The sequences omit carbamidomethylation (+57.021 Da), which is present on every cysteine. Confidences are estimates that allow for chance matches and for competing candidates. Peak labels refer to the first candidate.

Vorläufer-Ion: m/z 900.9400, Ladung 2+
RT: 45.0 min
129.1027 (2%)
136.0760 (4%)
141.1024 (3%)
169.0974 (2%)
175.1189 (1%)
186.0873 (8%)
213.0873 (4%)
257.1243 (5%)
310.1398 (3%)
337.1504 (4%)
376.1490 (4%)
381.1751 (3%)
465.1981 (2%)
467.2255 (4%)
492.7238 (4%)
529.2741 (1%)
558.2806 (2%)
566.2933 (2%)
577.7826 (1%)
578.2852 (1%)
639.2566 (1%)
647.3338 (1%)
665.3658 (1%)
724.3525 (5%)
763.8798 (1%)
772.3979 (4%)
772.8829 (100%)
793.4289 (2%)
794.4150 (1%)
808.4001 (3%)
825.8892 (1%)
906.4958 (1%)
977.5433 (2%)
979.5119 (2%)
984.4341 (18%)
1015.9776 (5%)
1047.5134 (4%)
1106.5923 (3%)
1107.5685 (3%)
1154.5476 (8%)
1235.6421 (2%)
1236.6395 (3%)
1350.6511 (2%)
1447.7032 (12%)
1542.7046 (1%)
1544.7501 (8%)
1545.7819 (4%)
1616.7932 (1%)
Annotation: 175.1189 y1 +R; 467.2255 y3 +YE; 566.2933 y4 +V; 665.3658 y5 +V; 793.4289 y6 +Q; 906.4958 y7 +L; 977.5433 y8 +A; 1106.5923 y9 +E; 1350.6511 y11 +DQ[Deamidated]; 1447.7032 y12 +P; 724.3525 y12++; 1544.7501 y13 +P; 772.8829 y13++; 808.4001 y14++ +A; 186.0873 b2 +GQ; 257.1243 b3 +A; 763.8798 y13-H2O++; 337.1504 b4-NH3; 141.1024 internal AP-CO; 169.0974 internal AP; 213.0873 internal PD; 310.1398 internal PPD; 381.1751 internal APPD; 136.0760 Y immonium
Top candidate: GQAPPDQ[Deamidated]EALQVVYER [firm]
Calculated mass: 1799.8690 Da; Precursor mass error: -2.0 ppm; Source protein: ADP-ribosylation factor-binding protein GGA2 (GGA2, Q9UJY4); Position in protein: 256-271; Observed mass: 1799.865 Da; Order not fixed by the main ion series: G1-Q2, D6-Q7, Y14-E15

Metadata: Sample organism: Homo sapiens. The fragments were produced by HCD.